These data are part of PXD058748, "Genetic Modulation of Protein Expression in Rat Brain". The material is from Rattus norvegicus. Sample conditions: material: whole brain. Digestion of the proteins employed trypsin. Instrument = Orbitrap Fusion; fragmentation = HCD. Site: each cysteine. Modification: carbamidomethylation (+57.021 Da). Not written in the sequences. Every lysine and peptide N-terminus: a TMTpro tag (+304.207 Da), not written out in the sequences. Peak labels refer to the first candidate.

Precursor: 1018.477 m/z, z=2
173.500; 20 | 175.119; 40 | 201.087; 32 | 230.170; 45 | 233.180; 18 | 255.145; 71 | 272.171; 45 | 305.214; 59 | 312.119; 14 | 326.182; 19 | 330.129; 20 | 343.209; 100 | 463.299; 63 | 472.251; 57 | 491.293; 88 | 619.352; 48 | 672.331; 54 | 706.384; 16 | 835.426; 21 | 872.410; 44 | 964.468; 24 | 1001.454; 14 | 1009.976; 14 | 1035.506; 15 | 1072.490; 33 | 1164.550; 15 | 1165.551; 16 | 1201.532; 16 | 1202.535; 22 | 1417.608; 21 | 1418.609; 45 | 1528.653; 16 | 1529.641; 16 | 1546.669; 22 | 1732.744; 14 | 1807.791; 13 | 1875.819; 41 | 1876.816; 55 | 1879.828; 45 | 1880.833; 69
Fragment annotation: 175.119 y1 | 272.171 y2 | 343.209 y3 | 472.251 y4 | 672.331 y6 | 872.410 y8 | 1001.454 y9 | 1072.490 y10 | 1201.532 y11 | 1417.608 y13 | 491.293 b1 | 619.352 b2 | 706.384 b3 | 835.426 b4 | 964.468 b5 | 1035.506 b6 | 1164.550 b7 | 255.145 y2-NH3 | 326.182 y3-NH3 | 463.299 a1 | 201.087 int(EA) | 312.119 int(EEA-H2O) | 330.129 int(EEA) | 305.214 cleaved tag | 1165.551 b7 M+1 | 1202.535 y11 M+1
First choice: WQSEEAEAEAEEAPR
Chance of being right: 0.99
Mods: only the fixed ones | Theoretical neutral mass: 2034.9455 Da | Matched intensity: 69% | Bond coverage: 12 of 14 | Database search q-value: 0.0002 | Neutral mass: 2034.939 Da